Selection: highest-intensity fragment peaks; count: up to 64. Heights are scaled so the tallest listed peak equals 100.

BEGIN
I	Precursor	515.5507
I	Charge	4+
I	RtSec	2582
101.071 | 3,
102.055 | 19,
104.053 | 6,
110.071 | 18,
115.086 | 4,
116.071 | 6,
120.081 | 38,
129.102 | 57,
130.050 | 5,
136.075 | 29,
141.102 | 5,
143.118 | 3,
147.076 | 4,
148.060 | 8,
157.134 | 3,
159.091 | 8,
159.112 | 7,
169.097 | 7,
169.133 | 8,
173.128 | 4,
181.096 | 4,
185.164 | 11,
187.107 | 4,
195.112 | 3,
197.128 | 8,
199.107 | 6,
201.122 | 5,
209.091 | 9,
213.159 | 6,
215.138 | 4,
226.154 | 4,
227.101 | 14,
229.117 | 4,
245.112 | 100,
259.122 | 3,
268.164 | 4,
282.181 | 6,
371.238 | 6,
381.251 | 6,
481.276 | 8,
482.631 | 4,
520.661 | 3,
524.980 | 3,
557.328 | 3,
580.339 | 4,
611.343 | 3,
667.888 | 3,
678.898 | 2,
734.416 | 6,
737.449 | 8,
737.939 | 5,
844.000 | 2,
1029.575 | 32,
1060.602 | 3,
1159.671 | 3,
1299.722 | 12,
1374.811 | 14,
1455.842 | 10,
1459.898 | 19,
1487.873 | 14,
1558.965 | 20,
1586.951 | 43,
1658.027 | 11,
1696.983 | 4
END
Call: VPALVHKDTVVKSVIVEPE - 0.99
Modifications: none | Chemical formula: C94H159N23O28 | Calculated mass: 2058.1725 Da | Error: +0.6 ppm | Bond coverage: 11 of 18 | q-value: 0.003 | From protein: Pregnancy zone protein (Pzp, Q61838) | Position in protein: 902-920 | Order not fixed by the main ion series: V1-P2, V5-T9, K12-S13, V16-E17
Peak labels: 148.060 [y1]; 245.112 [y2]; 197.128 [b2]; 268.164 [b3]; 381.251 [b4]; 481.276 [b9++]; 1060.602 [b10]; 1159.671 [b11]; 580.339 [b11++]; 1374.811 [b13]; 737.449 [b14++]; 1586.951 [b15]; 130.050 [y1-H2O]; 227.101 [y2-H2O]; 678.898 [b13-H2O++]; 1455.842 [b14-H2O]; 169.133 [a2]; 1558.965 [a15]; 282.181 [internal PAL]; 102.055 [Imm-E]; 110.071 [Imm-H]

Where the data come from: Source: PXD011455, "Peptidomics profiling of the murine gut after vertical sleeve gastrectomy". The biological material was derived from Mus musculus. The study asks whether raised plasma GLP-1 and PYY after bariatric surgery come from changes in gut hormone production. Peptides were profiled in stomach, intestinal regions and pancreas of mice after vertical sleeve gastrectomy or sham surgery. Sample conditions: extract: 80% acetonitrile supernatant, HLB solid phase extraction, reduced and alkylated peptides. No protease step here; the peptides were measured undigested. The instrument used was Q Exactive.